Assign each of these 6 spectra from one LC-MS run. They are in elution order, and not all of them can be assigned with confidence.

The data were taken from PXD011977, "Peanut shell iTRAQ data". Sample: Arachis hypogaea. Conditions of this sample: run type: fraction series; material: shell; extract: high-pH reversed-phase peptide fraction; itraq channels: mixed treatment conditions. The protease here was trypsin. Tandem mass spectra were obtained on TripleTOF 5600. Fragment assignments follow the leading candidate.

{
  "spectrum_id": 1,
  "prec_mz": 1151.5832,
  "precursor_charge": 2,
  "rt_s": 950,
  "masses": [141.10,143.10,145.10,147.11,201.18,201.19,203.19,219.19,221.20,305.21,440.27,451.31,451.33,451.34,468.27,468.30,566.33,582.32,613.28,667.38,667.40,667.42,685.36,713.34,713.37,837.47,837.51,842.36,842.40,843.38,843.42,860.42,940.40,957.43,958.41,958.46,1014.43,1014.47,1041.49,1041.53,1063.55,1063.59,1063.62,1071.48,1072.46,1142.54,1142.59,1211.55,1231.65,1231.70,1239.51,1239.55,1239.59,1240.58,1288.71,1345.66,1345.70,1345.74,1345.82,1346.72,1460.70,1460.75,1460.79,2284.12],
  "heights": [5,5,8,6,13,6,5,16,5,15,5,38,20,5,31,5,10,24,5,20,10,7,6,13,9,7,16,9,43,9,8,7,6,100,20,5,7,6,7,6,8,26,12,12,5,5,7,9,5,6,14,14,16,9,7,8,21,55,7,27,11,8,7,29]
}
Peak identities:
| m/z | ion |
|---|---|
| 451.31 | y1 |
| 667.40 | y3 |
| 837.51 | y5 |
| 1063.59 | y7 |
| 1231.70 | y9 |
| 1288.71 | y10 |
| 1345.74 | y11 |
| 1460.75 | y12 |
| 468.27 | b1 |
| 582.32 | b2 |
| 713.37 | b3 |
| 842.40 | b4 |
| 957.43 | b5 |
| 1014.43 | b6 |
| 1071.48 | b7 |
| 1239.55 | b9 |
| 940.40 | b5-NH3 |
| 685.36 | a3 |
| 1142.59 | precursor-H2O 2+ |
| 613.28 | int. PEGITD |
Shortlist:
- (+304.21)-YNMEN(+0.98)GGPAPEGITDK(+304.21) (good, 90%)
Protein: phosphoglucomutase (alpha-D-glucose-1,6-bisphosphate-dependent) (Ahy_A05g022320, A0A444Z2W0)

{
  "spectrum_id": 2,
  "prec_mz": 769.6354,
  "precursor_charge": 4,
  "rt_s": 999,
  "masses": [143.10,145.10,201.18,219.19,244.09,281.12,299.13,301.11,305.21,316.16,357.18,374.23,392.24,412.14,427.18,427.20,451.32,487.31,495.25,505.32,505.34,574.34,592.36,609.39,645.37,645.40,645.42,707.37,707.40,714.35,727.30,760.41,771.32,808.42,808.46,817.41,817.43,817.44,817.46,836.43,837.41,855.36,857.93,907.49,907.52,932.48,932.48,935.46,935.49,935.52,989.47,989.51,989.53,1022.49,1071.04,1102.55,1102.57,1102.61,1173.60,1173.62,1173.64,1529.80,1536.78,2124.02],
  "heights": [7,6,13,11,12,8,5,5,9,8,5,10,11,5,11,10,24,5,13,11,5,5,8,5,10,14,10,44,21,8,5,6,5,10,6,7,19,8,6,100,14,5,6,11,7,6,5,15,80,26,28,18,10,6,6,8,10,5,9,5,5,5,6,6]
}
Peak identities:
| m/z | ion |
|---|---|
| 451.32 | y1 |
| 645.40 | y3 |
| 817.44 | y5 |
| 392.24 | b1 |
| 592.36 | b3 |
| 836.43 | b5 |
| 935.49 | b6 |
| 487.31 | b2-H2O |
| 574.34 | b3-H2O |
| 907.49 | a6 |
| 244.09 | int. GAD |
| 299.13 | int. PSN |
| 301.11 | int. GGAD |
Shortlist:
- (+304.21)-SISDEVPSNQGGADQLAIGNGN(+0.98)GHK(+304.21) as its M+1 isotope (good, 85%)
Protein: La protein (Ahy_B10g104983, A0A444X700)

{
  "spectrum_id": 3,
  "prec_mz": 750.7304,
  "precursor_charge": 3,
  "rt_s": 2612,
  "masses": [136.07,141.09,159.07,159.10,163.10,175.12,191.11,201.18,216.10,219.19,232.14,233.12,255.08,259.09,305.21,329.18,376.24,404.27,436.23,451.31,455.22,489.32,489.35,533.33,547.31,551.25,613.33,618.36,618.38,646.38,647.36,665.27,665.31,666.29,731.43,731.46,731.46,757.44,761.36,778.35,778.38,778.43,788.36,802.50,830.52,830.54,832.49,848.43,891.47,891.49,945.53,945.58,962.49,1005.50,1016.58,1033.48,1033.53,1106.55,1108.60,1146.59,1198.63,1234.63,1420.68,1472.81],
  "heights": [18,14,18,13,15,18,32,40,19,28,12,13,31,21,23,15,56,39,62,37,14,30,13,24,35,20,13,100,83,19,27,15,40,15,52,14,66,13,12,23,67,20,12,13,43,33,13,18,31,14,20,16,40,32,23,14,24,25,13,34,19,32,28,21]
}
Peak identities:
| m/z | ion |
|---|---|
| 175.12 | y1 |
| 436.23 | y4 |
| 551.25 | y5 |
| 665.31 | y6 |
| 778.38 | y7 |
| 891.47 | y8 |
| 1005.50 | y9 |
| 1106.55 | y10 |
| 1234.63 | y12 |
| 1420.68 | y14 |
| 376.24 | b1 |
| 618.38 | b3 |
| 731.46 | b4 |
| 830.54 | b5 |
| 1016.58 | b7 |
| 1472.81 | b12 |
| 761.36 | y7-NH3 |
| 305.21 | whole tag |
Shortlist:
- (+304.21)-ALELVN(+0.98)AGATNLINDGGFR (good, 95%)
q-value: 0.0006

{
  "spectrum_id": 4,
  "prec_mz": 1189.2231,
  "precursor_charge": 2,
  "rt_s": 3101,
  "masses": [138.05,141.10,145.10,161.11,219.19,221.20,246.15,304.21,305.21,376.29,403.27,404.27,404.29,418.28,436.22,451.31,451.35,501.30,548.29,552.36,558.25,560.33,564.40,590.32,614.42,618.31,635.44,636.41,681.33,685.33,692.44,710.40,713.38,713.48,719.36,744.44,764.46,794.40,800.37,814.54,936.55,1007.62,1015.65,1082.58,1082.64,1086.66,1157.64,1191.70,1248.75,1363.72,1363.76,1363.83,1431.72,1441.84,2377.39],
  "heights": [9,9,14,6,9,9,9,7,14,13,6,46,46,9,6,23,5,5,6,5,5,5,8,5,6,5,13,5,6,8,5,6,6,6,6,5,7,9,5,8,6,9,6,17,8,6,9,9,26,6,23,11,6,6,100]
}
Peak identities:
| m/z | ion |
|---|---|
| 451.31 | y1 |
| 564.40 | y2 |
| 635.44 | y3 |
| 936.55 | y6 |
| 1007.62 | y7 |
| 1191.70 | y9 |
| 1248.75 | y10 |
| 1363.76 | y11 |
| 404.29 | b1 |
| 614.42 | b3 |
| 713.48 | b4 |
| 814.54 | b5 |
| 1441.84 | b12 |
| 376.29 | a1 |
| 2377.39 | precursor |
| 305.21 | whole tag |
Shortlist:
- (+304.21)-VPIVTTVN(+0.98)GAIATAEAIK(+304.21) (good, 85%)

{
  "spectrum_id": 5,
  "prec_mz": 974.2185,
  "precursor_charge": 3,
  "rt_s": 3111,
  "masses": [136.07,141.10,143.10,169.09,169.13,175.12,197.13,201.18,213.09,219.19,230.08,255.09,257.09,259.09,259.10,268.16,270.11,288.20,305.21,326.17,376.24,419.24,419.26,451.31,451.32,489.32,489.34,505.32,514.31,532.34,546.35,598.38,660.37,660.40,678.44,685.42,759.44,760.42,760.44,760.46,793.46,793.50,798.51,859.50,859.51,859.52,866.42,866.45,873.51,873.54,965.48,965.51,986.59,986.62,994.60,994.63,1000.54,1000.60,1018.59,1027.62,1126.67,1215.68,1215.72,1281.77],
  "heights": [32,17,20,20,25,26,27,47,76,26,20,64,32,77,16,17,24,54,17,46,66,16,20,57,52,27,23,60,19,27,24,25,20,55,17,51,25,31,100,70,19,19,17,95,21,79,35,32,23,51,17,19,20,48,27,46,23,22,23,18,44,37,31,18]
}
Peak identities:
| m/z | ion |
|---|---|
| 451.32 | y1 |
| 598.38 | y2 |
| 685.42 | y3 |
| 798.51 | y4 |
| 994.63 | y6 |
| 489.34 | b2 |
| 546.35 | b3 |
| 760.46 | b5 |
| 873.54 | b6 |
| 986.62 | b7 |
Shortlist:
- (+304.21)-AIGVDLLNNPDLVATDPVISFK(+304.21) as its M+1 isotope (tentative, 55%)
- (+304.21)-AIGVDLLNN(+0.98)PDLVATDPVISFK(+304.21) (speculative, 20%)
- (+304.21)-AIGVDLLN(+0.98)NPDLVATDPVISFK(+304.21) (speculative, 10%)

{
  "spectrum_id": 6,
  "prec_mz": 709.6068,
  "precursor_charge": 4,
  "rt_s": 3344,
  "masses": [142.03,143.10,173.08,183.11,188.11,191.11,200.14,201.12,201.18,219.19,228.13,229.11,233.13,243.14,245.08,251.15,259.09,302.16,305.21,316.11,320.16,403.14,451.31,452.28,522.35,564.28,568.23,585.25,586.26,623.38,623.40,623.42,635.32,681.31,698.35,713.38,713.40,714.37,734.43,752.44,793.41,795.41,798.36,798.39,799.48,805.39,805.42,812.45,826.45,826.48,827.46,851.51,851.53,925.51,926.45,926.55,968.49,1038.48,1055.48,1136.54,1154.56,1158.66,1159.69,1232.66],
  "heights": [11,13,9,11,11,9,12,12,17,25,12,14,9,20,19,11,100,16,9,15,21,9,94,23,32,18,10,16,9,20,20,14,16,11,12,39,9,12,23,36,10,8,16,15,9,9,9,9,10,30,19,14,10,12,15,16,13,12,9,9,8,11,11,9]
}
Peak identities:
| m/z | ion |
|---|---|
| 451.31 | y1 |
| 522.35 | y2 |
| 623.40 | y3 |
| 752.44 | y4 |
| 851.51 | y5 |
| 228.13 | b2 |
| 585.25 | b5 |
| 698.35 | b6 |
| 926.45 | b8 |
| 1055.48 | b9 |
| 1154.56 | b10 |
| 734.43 | y4-H2O |
| 568.23 | b5-NH3 |
| 681.31 | b6-NH3 |
| 793.41 | b7-H2O |
| 1038.48 | b9-NH3 |
| 1136.54 | b10-H2O |
| 200.14 | a2 |
| 316.11 | int. DEA |
| 403.14 | int. SDEA |
| 305.21 | whole tag |
Shortlist:
- NLNQDILDEVIEVSSDEAVETAK(+304.21) (good, 90%)
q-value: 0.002